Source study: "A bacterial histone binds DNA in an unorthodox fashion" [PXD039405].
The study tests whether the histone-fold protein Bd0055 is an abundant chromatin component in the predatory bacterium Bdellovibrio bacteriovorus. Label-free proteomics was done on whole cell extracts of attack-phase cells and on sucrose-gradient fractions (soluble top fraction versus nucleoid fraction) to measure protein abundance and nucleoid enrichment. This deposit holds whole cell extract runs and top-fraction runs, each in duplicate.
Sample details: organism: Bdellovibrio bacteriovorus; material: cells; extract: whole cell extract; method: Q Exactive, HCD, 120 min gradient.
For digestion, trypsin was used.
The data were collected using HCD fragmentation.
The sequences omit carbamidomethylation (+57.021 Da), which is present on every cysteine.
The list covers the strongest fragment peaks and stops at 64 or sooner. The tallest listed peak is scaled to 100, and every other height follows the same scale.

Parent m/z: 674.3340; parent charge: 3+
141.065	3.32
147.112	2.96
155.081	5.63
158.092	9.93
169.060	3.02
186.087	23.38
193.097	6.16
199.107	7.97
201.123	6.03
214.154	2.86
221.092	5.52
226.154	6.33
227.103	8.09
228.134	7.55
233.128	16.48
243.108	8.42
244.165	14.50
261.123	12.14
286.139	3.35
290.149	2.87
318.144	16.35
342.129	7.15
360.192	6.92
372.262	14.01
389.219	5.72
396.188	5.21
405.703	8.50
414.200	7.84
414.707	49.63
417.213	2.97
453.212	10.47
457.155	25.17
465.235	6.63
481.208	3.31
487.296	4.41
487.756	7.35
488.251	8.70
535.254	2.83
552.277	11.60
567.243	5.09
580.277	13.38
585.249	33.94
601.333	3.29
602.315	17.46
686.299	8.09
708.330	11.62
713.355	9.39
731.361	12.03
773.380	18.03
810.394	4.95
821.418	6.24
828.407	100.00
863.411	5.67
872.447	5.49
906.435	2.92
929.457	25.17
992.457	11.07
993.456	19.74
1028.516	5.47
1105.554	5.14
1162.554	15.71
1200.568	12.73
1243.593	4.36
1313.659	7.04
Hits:
1. YGPYVQLGDVTPEDDKPK: very strong, 99%
Modifications: none
Formula: C91H137N21O31
Calculated mass: 2019.9789 Da
Mass error: +0.6 ppm
Backbone bonds with an ion: 14 of 17
Source protein: DNA topoisomerase 1 (topA, A0A1Z3NAT3)
Residues: 688-705
Neutral mass: 2019.980 Da
Fragment matches: 147.11 y1, 244.17 y2, 372.26 y3, 602.32 y5, 731.36 y6, 828.41 y7, 414.71 y7^2, 929.46 y8, 465.24 y8^2, 1028.52 y9, 1200.57 y11, 1313.66 y12, 221.09 b2, 318.14 b3, 481.21 b4, 580.28 b5, 708.33 b6, 821.42 b7, 993.46 b9, 226.15 y2-H2O, 713.36 y6-H2O, 810.39 y7-H2O, 405.70 y7-H2O^2, 193.10 a2, 290.15 a3, 453.21 a4, 552.28 a5, 155.08 internal-GP, 199.11 internal-TP, 201.12 internal-VT, 227.10 internal-PE, 228.13 internal-VQ, 233.13 internal-PY-CO, 261.12 internal-PY, 286.14 internal-LGD, 342.13 internal-PED, 360.19 internal-PYV, 414.20 internal-QLGD, 417.21 internal-GPYV, 457.16 internal-PEDD, 488.25 internal-PYVQ, 585.25 internal-PEDDK, 601.33 internal-PYVQL